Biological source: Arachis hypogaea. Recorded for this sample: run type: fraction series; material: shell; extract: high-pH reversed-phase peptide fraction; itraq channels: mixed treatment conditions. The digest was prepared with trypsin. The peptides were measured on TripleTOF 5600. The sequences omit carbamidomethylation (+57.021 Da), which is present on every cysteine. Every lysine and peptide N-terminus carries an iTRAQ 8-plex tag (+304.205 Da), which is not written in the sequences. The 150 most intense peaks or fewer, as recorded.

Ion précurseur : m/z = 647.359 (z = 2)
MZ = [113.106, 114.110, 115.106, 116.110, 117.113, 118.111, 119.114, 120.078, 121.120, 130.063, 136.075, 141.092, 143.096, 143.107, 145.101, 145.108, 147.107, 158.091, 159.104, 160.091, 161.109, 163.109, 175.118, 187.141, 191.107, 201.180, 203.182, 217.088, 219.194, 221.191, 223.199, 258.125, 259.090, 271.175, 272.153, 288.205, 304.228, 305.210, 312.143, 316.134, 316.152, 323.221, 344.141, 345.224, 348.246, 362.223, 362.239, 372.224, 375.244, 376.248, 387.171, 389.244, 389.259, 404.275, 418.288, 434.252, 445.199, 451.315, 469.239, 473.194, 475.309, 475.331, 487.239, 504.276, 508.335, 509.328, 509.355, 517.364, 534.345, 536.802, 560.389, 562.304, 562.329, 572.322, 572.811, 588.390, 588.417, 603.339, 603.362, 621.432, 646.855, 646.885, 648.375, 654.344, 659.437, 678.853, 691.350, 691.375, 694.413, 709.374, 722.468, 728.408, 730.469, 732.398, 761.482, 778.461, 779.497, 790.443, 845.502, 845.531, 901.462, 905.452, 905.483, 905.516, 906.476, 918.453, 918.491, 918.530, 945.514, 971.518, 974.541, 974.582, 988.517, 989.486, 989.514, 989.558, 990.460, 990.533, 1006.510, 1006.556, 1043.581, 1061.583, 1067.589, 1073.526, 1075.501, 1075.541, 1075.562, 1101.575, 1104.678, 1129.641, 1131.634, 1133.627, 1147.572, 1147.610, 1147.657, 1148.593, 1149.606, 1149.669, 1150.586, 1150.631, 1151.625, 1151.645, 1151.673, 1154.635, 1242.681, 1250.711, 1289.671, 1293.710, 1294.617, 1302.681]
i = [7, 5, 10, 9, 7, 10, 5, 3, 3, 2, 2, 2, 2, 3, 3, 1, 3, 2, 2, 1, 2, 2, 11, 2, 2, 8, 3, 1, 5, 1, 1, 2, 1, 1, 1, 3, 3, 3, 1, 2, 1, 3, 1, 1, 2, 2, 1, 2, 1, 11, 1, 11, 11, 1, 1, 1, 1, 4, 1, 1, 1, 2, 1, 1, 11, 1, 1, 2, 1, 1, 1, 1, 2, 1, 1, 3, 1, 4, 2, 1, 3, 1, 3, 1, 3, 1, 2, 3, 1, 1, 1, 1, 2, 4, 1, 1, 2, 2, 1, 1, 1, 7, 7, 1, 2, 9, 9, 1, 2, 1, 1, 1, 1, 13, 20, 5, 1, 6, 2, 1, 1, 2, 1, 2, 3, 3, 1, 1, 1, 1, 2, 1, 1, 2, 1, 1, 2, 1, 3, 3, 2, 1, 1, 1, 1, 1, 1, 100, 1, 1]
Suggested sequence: AWEVDTLR, probability 99%
Modifications: only the fixed ones
Formula: C51[13C]7H92N15[15N]O17
Share of listed intensity explained: 47%
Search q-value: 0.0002
Measured neutral mass: 1292.703 Da
Order not shown by the fragments: none
Fragment ions:
113.106 → tag reporter
114.110 → tag reporter
115.106 → tag reporter
116.110 → tag reporter
117.113 → tag reporter
118.111 → tag reporter
119.114 → tag reporter
121.120 → tag reporter
158.091 → y1-17
175.118 → y1
271.175 → y2-17
288.205 → y2
305.210 → intact tag
372.224 → y3-17
376.248 → b1
389.244 → y3
504.276 → y4
562.329 → b2
603.339 → y5
691.375 → b3
732.398 → y6
790.443 → b4
905.452 → b5
918.453 → y7
988.517 → b6-18
1006.510 → b6
1101.575 → b7-18
1293.710 → p
Likely interfering peptide: GILAADESTGTIGK [z=3] - y1 451.315, y2 508.335, b4 659.437, y4 722.468, b5 730.469, b6 845.502, b7 974.541